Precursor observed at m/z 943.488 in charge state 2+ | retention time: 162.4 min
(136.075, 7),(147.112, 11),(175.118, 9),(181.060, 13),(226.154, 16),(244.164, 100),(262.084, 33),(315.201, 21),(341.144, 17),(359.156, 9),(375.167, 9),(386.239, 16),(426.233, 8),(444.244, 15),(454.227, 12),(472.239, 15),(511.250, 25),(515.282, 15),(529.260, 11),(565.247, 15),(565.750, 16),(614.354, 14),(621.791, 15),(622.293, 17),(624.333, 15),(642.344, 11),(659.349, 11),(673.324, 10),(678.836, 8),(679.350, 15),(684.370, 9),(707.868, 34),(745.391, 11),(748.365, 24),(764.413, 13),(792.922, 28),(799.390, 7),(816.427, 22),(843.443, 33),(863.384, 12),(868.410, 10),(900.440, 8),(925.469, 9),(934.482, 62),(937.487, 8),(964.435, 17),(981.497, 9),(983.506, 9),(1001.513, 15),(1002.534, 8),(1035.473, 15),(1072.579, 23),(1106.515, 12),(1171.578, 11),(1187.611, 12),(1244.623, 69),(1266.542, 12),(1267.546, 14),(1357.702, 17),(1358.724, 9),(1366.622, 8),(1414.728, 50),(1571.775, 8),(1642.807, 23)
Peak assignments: 147.112 -> y1, 244.164 -> y2, 315.201 -> y3, 386.239 -> y4, 515.282 -> y5, 614.354 -> y6, 745.391 -> y7, 816.427 -> y8, 1072.579 -> y10, 1187.611 -> y11, 1244.623 -> y12, 1357.702 -> y13, 1414.728 -> y14, 707.868 -> y14(2+), 764.413 -> y15(2+), 792.922 -> y16(2+), 843.443 -> y17(2+), 359.156 -> b4, 472.239 -> b5, 529.260 -> b6, 642.344 -> b7, 1571.775 -> b16, 1642.807 -> b17, 226.154 -> y2-H2O, 341.144 -> b4-H2O, 454.227 -> b5-H2O, 511.250 -> b6-H2O, 624.333 -> b7-H2O, 444.244 -> a5, 934.482 -> prec-H2O(2+)
Peptide call: EATGLGLGDAK[+57.0215]AMVEAAPK (prob. 75%); or anything else (prob. 25%)

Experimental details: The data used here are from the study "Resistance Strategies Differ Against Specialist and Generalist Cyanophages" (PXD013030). Sample details: organism: Synechococcus; treatment: cyanophage infection. Proteins were proteolysed with trypsin. Acquired on Q Exactive with HCD.